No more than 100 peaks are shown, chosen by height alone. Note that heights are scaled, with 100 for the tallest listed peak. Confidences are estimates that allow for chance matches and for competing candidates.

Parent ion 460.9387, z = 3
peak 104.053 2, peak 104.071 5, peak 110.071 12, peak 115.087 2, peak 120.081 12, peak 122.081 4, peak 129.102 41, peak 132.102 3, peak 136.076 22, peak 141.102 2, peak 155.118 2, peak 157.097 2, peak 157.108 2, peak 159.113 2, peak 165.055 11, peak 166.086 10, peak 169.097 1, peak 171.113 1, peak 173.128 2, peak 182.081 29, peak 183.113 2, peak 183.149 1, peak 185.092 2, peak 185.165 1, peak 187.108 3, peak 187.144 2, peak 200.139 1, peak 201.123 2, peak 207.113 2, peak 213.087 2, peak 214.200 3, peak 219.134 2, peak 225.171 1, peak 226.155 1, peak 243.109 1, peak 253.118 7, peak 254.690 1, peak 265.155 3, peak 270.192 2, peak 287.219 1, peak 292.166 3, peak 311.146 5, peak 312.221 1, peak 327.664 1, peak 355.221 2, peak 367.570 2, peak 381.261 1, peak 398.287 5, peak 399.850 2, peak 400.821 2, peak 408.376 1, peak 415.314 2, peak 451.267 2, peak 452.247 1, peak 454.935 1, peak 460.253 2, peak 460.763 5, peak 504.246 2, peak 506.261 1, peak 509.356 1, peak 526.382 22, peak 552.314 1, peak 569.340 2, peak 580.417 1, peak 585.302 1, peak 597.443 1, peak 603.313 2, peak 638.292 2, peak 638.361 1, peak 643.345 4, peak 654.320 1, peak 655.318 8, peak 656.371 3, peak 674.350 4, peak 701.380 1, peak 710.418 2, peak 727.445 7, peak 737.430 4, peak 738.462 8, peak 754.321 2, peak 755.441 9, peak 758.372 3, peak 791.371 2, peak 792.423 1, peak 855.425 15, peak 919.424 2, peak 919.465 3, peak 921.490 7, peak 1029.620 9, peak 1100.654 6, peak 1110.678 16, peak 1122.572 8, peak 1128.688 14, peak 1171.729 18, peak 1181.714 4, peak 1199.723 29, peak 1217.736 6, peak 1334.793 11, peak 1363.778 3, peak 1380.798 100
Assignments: 182.081 (y1), 253.118 (y2), 643.345 (y5), 758.372 (y6), 855.425 (y7), 270.192 (b2), 398.287 (b3), 526.382 (b4), 312.221 (b5^2), 738.462 (b6), 451.267 (b7^2), 1029.620 (b8), 1128.688 (b9), 1199.723 (b10), 381.261 (b3-17), 509.356 (b4-17), 254.690 (b4-18^2), 1110.678 (b9-18), 1181.714 (b10-18), 1171.729 (a10), 454.935 (p-18^3), 1380.798 (p), 504.246 (KPDY internal), 506.261 (DYKV internal), 603.313 (PDYKV internal), 674.350 (PDYKVA internal), 136.076 (Imm-Y)
Top candidate: RIKKPDYKVAY
Confidence: 99%
Error: +1.3 ppm | Cleavages seen: 9 of 10 | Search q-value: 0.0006 | Taxon: Homo sapiens | Residues the ladder does not order: R1-I2

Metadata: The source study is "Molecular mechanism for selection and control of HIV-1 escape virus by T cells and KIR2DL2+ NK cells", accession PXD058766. The study covers Homo sapiens and Human immunodeficiency virus 1. The sample: strain: CD4.221-C*12:02; material: B lymphoblastoid cells; treatment: HIV-1 NL4-3 PolV472A infection; genotype: virus Pol V472A mutant; time: 3 days post infection; extract: HLA class I peptides (W6/32 immunoprecipitation); fraction: odd fraction pool. Protease digestion: not performed. Measurements were performed with Q Exactive HF as the instrument.